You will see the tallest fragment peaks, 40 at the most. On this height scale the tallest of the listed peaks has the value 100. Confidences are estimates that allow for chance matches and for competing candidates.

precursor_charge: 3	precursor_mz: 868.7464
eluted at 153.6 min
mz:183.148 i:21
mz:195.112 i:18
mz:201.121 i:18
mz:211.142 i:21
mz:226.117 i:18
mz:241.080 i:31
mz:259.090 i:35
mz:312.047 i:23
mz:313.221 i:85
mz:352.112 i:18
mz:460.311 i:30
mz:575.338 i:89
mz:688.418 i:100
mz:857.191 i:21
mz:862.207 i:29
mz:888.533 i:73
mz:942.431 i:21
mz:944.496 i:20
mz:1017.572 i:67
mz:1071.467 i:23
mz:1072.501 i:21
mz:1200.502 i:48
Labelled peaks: IP-CO internal at 183.148 | SI internal at 201.121 | IP internal at 211.142 | PAG internal at 226.117 | EE-H2O internal at 241.080 | EE internal at 259.090 | b3 at 313.221 | y4 at 460.311 | y5 at 575.338 | y6 at 688.418 | y8 at 888.533 | b10 at 942.431 | y9 at 1017.572 | b11 at 1071.467 | b12 at 1200.502
Hits:
  KAIPAGCGDEEEEEEESILDTVLK | probable, 90%
Modifications: none
Chemical formula: C109H178N26O45S
Monoisotopic mass: 2603.2160 Da
Matched intensity: 82%
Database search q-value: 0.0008
Protein match: Complexin-2 (Cplx2, P84087)
Taxon: Rattus norvegicus
Measured neutral mass: 2603.217 Da
Order taken from the database: K1-I3, P4-E10, S17-I18, T21-K24

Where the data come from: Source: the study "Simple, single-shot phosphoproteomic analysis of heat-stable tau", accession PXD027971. The study covers Macaca mulatta and Rattus norvegicus. Experimental condition: material: dorsolateral prefrontal cortex; time: 7 years of age; age group: young; extract: heat-stable fraction, total lysate (unenriched). The protein sample was treated with trypsin for digestion. MS/MS acquired on Q Exactive.